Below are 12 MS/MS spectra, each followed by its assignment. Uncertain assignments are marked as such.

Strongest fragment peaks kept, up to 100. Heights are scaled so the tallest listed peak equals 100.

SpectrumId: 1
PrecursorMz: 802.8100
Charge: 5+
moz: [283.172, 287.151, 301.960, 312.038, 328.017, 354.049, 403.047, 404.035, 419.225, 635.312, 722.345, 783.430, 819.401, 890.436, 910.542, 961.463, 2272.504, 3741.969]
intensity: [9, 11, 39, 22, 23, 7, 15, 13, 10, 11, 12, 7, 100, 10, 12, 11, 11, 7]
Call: IIGREIIDSRGNPTVEAEVHLEGGFVGMAAAPSGASTGSR picked at isotope +1 (prob. 45%); alternatively VIAREIIDSRGNPTVEAEVHLEGGFVGMAAAPSGASTGSR picked at isotope +1 (prob. 10%); alternatively IIGREIIDSRGN[Deamidated]PTVEAEVHLEGGFVGMAAAPSGASTGSR (prob. 5%); alternatively something unlisted (prob. 40%)
Precursor neutral mass: 4009.014 Da (M+1 peak)
Assigned peaks for the leading candidate: 635.31 y7; 722.35 y8; 819.40 y9; 890.44 y10; 910.54 b8; 961.46 y11

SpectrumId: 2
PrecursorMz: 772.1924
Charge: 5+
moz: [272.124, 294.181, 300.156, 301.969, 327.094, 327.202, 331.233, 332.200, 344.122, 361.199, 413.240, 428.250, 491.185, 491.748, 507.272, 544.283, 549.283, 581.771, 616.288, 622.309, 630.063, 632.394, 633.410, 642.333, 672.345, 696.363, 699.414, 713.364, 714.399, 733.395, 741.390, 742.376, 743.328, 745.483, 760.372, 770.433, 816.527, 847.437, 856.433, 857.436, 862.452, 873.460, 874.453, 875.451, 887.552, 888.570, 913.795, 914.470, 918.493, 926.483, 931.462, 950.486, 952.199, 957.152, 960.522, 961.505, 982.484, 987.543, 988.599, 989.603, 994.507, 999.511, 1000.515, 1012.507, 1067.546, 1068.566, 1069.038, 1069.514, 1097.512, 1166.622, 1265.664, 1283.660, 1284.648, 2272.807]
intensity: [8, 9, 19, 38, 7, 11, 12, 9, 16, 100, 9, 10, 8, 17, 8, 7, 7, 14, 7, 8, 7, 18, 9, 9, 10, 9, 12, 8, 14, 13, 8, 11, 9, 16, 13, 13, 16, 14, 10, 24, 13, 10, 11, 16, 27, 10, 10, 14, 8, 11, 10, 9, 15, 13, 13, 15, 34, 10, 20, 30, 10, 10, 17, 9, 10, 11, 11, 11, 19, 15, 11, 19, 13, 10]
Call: VINDNFGIVEGLM[Oxidation]TTVHATTATQKTVDGPSHKDWR picked at isotope +2 (prob. 55%); alternatively VINDNFGIVEGLM[Oxidation]TTVHATTATQ[Deamidated]KTVDGPSHKDWR picked at isotope +1 (prob. 5%); alternatively something unlisted (prob. 40%)
Precursor neutral mass: 3855.926 Da (M+2 peak)
Assigned peaks for the leading candidate: 272.12 int. VDG; 300.16 int. EGL; 327.20 b3; 344.12 int. NDN; 361.20 y2; 491.75 y8 2+; 713.36 y12 2+; 741.39 y5; 743.33 b7-NH3; 760.37 b7; 856.43 b8-NH3; 857.44 b8-NH3 13C; 873.46 b8; 982.48 y8; 1097.51 y9

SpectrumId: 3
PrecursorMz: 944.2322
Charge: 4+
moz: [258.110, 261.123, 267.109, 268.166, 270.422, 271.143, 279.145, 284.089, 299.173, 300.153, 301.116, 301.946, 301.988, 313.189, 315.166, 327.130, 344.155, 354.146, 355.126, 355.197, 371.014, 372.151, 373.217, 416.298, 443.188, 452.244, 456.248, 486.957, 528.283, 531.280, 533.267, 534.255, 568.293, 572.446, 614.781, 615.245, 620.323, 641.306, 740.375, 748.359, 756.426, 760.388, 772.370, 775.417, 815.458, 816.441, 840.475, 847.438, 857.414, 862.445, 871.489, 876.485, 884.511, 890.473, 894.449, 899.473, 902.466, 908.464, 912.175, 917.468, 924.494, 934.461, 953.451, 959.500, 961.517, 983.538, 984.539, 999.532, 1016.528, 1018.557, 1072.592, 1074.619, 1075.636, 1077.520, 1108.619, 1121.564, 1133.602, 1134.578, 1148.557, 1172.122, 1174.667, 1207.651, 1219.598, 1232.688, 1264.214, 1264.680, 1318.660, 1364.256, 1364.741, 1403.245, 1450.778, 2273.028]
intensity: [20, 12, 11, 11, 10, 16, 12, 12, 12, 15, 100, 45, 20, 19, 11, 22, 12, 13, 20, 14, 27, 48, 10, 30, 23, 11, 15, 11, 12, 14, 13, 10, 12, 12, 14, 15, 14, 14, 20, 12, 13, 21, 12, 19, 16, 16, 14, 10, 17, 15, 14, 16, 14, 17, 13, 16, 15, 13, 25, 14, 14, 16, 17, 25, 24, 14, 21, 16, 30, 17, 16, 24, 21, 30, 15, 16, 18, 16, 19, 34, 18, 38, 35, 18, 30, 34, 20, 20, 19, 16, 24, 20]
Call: ANDAAGDGTTTATVLAQAIITEGLKAVAAGMNPM[Oxidation]DLKR picked at isotope +1 (prob. 55%); alternatively ANDAAGDGTTTATVLAQ[Deamidated]AIITEGLKAVAAGMNPM[Oxidation]DLKR (prob. 10%); alternatively something unlisted (prob. 35%)
Precursor neutral mass: 3772.900 Da (M+1 peak)
Assigned peaks for the leading candidate: 258.11 int. DAA; 271.14 int. AQA; 284.09 b3-NH3; 299.17 int. VAAG; 300.15 int. EGL; 301.12 b3; 313.19 int. LAQ; 344.16 a4; 354.15 b4-H2O; 355.13 b4-NH3; 372.15 b4; 416.30 y3; 443.19 b5; 615.25 b7; 775.42 y6; 959.50 y18 2+; 1072.59 y20 2+; 1077.52 y9; 1148.56 y10; 1172.12 y22 2+; 1207.65 y23 2+; 1219.60 y11; 1318.66 y12; 1364.26 y26 2+

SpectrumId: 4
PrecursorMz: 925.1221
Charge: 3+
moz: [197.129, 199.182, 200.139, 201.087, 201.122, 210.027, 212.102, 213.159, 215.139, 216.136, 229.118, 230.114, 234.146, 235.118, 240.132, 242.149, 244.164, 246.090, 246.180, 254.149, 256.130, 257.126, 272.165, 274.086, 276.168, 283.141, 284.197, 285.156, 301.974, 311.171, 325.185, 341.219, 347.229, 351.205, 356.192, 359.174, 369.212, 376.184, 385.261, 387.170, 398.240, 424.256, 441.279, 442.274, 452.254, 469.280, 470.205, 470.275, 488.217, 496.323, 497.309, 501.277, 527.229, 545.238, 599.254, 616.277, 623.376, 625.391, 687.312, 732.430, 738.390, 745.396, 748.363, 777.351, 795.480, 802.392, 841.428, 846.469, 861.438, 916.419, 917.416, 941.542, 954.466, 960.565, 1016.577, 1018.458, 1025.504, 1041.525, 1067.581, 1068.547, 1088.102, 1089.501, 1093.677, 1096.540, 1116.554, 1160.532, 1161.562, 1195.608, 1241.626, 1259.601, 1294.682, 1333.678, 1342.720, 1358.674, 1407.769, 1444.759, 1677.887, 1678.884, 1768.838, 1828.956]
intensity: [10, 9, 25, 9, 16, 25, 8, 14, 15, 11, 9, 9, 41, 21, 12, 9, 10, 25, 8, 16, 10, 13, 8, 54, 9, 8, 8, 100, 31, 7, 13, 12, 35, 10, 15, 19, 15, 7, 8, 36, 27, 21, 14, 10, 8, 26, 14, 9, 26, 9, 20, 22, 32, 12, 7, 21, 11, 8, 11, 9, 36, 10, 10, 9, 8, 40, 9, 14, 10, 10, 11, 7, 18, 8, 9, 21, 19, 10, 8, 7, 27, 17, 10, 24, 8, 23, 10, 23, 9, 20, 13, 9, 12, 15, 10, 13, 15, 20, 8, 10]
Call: [Formyl]-NMITGAAQMDGAILVVAATDGPM[Oxidation]PQTR (prob. 90%)
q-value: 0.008
Precursor neutral mass: 2772.344 Da
Order not fixed by the main ion series: N1-M2, Q8-L14, G21-M23, P24-Q25, T26-R27
Assigned peaks: 212.10 int. TGA-H2O; 230.11 int. TGA; 242.15 int. GAI; 246.09 a2; 274.09 b2; 276.17 y2; 341.22 int. VVAA; 359.17 a3; 387.17 b3; 470.21 b4-H2O; 488.22 b4; 501.28 y4; 527.23 b5-H2O; 545.24 b5; 599.25 b6-NH3; 616.28 b6; 687.31 b7; 738.39 y7-CH4SO; 802.39 y7; 917.42 y8; 954.47 y9-CH4SO; 1018.46 y9; 1025.50 y10-CH4SO; 1089.50 y10; 1096.54 y11-CH4SO; 1160.53 y11; 1195.61 y12-CH4SO; 1241.63 y25-H2O 2+; 1259.60 y12; 1294.68 y13-CH4SO; 1358.67 y13

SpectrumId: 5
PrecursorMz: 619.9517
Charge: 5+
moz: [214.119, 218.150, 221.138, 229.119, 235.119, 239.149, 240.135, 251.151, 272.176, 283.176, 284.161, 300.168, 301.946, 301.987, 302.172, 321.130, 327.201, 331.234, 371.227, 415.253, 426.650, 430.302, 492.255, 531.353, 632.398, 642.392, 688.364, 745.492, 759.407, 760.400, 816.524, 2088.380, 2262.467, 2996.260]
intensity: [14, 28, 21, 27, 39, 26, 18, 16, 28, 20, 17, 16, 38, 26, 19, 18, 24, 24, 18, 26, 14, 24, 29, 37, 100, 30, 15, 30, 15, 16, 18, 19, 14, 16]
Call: TKPHVNVGTIGHVDHGKTTLTAAITNVLAK picked at isotope +2 (prob. 55%); alternatively something unlisted (prob. 45%)
Precursor neutral mass: 3094.722 Da (M+2 peak)
Assigned peaks: 218.15 y2; 327.20 b3; 331.23 y3; 371.23 y7-NH3 2+; 415.25 y8 2+; 430.30 y4; 759.41 b7-NH3

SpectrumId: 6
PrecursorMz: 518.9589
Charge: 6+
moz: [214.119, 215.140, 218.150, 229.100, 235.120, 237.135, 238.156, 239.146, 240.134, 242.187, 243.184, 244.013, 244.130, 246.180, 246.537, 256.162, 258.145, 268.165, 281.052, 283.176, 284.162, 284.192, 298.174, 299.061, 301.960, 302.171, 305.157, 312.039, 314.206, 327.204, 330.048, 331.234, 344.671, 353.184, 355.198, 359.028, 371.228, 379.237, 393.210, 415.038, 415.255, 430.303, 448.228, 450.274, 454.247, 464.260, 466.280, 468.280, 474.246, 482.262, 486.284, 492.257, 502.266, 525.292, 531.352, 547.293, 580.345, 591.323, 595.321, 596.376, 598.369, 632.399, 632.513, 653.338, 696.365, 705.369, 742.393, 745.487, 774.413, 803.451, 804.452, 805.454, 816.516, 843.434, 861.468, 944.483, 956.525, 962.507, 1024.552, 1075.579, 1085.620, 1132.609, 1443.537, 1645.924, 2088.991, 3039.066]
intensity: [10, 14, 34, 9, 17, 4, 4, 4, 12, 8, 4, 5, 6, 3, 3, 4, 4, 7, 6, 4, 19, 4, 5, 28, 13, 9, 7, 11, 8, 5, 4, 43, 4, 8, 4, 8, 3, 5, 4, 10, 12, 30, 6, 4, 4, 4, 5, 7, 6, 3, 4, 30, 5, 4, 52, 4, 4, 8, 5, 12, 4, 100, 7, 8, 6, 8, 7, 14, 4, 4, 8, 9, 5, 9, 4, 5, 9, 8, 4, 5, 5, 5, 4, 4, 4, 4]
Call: [Formyl]-TKPHVNVGTIGHVDHGKTTLTAAITTVLAK (prob. 90%)
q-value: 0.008
Precursor neutral mass: 3107.710 Da
Order not fixed by the main ion series: T1-K2, V7-G8, H12-D14, H15-A22, A29-K30
Assigned peaks: 214.12 int. VN; 215.14 int. TI; 218.15 y2; 235.12 int. PH; 237.14 int. HV; 240.13 b2-H2O; 244.13 int. TAA; 258.15 b2; 284.16 int. TTV-H2O; 302.17 int. TTV; 314.21 y3-NH3; 327.20 a3; 331.23 y3; 344.67 b6-NH3 2+; 353.18 b6 2+; 355.20 b3; 371.23 int. VGTI; 415.26 int. ITTV; 430.30 y4; 448.23 int. PHVN; 464.26 a4; 474.25 b4-H2O; 492.26 b4; 531.35 y5; 591.32 b5; 632.40 y6; 705.37 b6; 742.39 b14 2+; 745.49 y7; 816.52 y8; 861.47 b8; 962.51 b9; 1075.58 b10; 1132.61 b11

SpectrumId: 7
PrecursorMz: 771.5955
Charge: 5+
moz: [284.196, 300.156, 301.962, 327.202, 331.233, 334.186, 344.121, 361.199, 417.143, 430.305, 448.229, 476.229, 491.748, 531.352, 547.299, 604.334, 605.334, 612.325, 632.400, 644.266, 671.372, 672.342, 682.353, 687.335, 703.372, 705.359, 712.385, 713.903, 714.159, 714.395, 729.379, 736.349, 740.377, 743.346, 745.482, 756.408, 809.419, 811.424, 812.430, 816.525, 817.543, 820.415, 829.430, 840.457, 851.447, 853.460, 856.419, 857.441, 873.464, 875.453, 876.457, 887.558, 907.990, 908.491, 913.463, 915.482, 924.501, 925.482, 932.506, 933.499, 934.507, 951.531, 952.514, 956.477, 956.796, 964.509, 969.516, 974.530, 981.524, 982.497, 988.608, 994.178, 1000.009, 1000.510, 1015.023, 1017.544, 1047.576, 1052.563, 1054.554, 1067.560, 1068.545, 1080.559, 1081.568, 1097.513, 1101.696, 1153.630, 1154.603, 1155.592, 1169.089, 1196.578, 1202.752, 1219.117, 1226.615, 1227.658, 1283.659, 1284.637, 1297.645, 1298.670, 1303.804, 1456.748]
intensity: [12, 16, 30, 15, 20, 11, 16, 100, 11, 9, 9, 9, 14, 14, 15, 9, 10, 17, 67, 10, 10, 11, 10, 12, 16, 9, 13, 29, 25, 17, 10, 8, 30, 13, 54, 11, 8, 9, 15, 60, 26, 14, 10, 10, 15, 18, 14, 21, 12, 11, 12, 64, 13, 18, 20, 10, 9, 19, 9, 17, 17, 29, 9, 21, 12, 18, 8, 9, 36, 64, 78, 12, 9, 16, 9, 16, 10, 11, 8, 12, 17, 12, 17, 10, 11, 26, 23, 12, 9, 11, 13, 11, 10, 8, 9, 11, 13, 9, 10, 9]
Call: VINDNFGIIEGLMTTVHATTATQKTVDGPSHKDWR picked at isotope +1 (prob. 90%)
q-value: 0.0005
Precursor neutral mass: 3852.941 Da (M+1 peak)
Order not fixed by the main ion series: V1-N3, D4-I8, G11-L12, T14-V16, A18-K24, P29-K32, W34-R35
Assigned peaks: 284.20 int. GII; 300.16 int. IEG; 327.20 b3; 344.12 int. NDN; 361.20 y2; 476.23 y3; 491.75 y8 2+; 743.35 b7-NH3; 856.42 b8-NH3; 873.46 b8; 913.46 y25 3+; 925.48 y7; 956.48 y26 3+; 969.52 b9-NH3; 982.50 y8; 994.18 y27 3+; 1000.01 y18 2+; 1000.51 y18 2+ 13C; 1068.55 y19 2+; 1097.51 y9; 1154.60 b11-H2O; 1196.58 y10; 1219.12 y22 2+; 1284.64 y23 2+; 1297.65 y11

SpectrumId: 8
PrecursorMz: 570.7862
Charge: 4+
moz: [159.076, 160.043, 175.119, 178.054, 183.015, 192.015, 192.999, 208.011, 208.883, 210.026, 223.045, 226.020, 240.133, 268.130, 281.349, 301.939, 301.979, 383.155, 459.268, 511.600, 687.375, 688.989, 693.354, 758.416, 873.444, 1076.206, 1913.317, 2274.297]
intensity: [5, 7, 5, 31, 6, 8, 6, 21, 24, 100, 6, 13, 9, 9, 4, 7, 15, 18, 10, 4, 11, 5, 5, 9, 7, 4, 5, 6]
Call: YENELC[Carbamidomethyl]LRQSVEADINGLR picked at isotope +1 (prob. 60%); alternatively something unlisted (prob. 40%)
Precursor neutral mass: 2279.116 Da (M+1 peak)
Assigned peaks: 175.12 y1; 459.27 y4; 687.38 y6; 758.42 y7

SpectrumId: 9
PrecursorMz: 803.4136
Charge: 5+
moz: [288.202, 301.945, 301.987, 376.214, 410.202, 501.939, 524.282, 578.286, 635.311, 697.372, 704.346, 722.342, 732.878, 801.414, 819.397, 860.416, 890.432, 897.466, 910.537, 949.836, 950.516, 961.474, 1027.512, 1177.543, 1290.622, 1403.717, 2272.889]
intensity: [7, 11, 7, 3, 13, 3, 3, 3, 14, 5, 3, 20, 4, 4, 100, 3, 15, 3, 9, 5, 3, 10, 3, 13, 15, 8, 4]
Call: VIGREIIDSRGNPTVEAEVHLEGGFVGM[Oxidation]AAAPSGASTGSR picked at isotope +2 (prob. 55%); alternatively something unlisted (prob. 45%)
Precursor neutral mass: 4012.032 Da (M+2 peak)
Assigned peaks: 410.20 y9 2+; 578.29 y6; 635.31 y7; 722.34 y8; 819.40 y9; 890.43 y10; 961.47 y11

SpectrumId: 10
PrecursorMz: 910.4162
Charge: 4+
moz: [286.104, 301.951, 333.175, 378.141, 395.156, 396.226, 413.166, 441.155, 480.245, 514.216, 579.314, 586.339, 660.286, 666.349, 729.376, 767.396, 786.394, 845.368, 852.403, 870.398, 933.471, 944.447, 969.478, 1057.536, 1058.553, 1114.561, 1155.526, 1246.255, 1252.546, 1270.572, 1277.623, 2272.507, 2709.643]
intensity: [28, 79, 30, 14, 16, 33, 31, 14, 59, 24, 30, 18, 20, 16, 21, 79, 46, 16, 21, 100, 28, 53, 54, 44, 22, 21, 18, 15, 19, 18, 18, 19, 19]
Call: AAAEGPM[Oxidation]KGVLGYTEDDVVSTDFNGEVCTSVFDAK (prob. 60%); alternatively something unlisted (prob. 40%)
Precursor neutral mass: 3637.636 Da
Assigned peaks: 333.18 y3; 480.25 y4; 579.31 y5; 666.35 y6; 767.40 y7; 852.40 y8-H2O; 870.40 y8; 969.48 y9; 1155.53 y11; 1252.55 y12-NH3

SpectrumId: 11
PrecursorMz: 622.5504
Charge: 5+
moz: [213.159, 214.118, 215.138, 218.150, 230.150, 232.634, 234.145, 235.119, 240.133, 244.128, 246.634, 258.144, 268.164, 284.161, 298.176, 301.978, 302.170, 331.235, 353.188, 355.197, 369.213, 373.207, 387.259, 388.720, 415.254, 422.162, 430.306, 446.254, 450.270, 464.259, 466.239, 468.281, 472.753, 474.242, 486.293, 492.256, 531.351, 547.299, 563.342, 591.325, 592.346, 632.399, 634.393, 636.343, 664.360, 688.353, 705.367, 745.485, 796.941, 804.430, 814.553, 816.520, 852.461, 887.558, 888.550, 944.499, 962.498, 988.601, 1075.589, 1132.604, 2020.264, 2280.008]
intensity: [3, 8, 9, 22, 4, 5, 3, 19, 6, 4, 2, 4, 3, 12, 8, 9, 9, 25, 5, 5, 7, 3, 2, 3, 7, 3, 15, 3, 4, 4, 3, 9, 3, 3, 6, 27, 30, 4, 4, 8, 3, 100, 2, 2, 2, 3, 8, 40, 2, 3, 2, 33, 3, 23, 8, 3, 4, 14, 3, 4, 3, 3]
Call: [Formyl]-TKPHVNVGTIGHVDHGKTTLTAAITTVLAK (prob. 90%)
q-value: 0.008
Precursor neutral mass: 3107.716 Da
Order not fixed by the main ion series: T1-K2, G8-T9, H12-T18, T19-L20, A29-K30
Assigned peaks: 213.16 int. VL; 214.12 int. VN; 215.14 int. TI; 218.15 y2; 230.15 a2; 235.12 int. PH; 240.13 b2-H2O; 244.13 int. TAA; 246.63 b4 2+; 258.14 b2; 284.16 int. TTV-H2O; 302.17 int. TTV; 331.24 y3; 353.19 b6 2+; 355.20 b3; 415.25 int. ITTV; 430.31 y4; 464.26 a4; 472.75 b9-H2O 2+; 474.24 b4-H2O; 486.29 y10-NH3 2+; 492.26 b4; 531.35 y5; 547.30 int. PHVNV; 591.33 b5; 632.40 y6; 636.34 b18 3+; 705.37 b6; 745.49 y7; 804.43 b7; 816.52 y8; 887.56 y9; 944.50 b9-H2O; 962.50 b9; 988.60 y10; 1075.59 b10; 1132.60 b11

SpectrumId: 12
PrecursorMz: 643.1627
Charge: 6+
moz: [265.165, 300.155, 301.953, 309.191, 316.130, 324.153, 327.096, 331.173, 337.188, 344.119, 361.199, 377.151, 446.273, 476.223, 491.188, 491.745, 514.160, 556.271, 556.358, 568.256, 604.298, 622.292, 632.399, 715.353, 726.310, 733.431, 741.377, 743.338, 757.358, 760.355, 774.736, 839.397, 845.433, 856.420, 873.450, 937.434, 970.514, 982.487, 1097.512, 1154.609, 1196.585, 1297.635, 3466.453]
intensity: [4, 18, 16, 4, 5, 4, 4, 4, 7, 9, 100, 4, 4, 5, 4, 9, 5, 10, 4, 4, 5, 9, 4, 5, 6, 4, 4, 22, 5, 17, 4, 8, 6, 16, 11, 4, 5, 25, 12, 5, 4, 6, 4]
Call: VINDNFGIIEGLMTTVHATTATQKTVDGPSHKDWR picked at isotope +1 (prob. 90%)
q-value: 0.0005
Precursor neutral mass: 3852.933 Da (M+1 peak)
Order not fixed by the main ion series: V1-N5, F6-G7, I9-K24, G28-S30, H31-K32, W34-R35
Assigned peaks: 300.16 int. IEG; 309.19 b3-H2O; 344.12 int. NDN; 361.20 y2; 476.22 y3; 491.19 int. NDNF; 491.75 y8 2+; 556.27 b5; 741.38 y5; 743.34 b7-NH3; 760.36 b7; 856.42 b8-NH3; 873.45 b8; 982.49 y8; 1097.51 y9; 1196.59 y10; 1297.64 y11

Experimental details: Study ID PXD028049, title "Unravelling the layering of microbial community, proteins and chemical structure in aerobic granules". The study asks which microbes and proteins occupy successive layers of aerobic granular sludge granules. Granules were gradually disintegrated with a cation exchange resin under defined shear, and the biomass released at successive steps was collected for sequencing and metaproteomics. Cation-exchange resin extraction of layers under shear; liquid-liquid protein extraction, in-gel tryptic digestion, desalting; LC-ESI-MS/MS on a Q Exactive HF. Digestion: trypsin. Mass spectrometer: Q Exactive HF.